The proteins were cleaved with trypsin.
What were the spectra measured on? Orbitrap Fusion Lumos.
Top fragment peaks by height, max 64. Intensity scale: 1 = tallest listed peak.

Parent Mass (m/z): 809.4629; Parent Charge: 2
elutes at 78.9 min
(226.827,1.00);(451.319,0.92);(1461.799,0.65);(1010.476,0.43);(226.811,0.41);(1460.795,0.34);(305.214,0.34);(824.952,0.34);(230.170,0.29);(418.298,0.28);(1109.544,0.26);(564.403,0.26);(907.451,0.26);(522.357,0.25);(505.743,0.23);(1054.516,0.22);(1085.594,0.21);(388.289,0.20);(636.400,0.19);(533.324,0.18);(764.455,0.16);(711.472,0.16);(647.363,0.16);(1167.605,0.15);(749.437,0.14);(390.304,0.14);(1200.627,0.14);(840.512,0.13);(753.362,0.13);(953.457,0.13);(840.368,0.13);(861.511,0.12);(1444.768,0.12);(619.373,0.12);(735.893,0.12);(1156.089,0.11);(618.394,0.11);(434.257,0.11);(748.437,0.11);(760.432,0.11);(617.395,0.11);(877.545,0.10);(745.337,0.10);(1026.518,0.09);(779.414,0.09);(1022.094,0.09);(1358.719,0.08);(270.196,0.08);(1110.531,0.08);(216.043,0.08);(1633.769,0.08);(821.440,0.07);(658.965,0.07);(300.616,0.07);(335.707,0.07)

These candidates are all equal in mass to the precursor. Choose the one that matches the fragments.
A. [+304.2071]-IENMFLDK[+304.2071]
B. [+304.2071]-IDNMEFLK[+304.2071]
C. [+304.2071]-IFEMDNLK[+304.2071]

Select B ([+304.2071]-IDNMEFLK[+304.2071]). Ion types: b and y; matched: 4 for A, 12 for B and 6 for C.

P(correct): 0.99
Peak annotations: 451.319 (y(1)), 564.403 (y(2)), 711.472 (y(3)), 840.512 (y(4)), 1085.594 (y(6)), 1200.627 (y(7)), 418.298 (b(1)), 533.324 (b(2)), 647.363 (b(3)), 907.451 (b(5)), 1054.516 (b(6)), 1167.605 (b(7)), 390.304 (a(1)), 619.373 (a(3)), 1026.518 (a(6)), 305.214 (cleaved tag)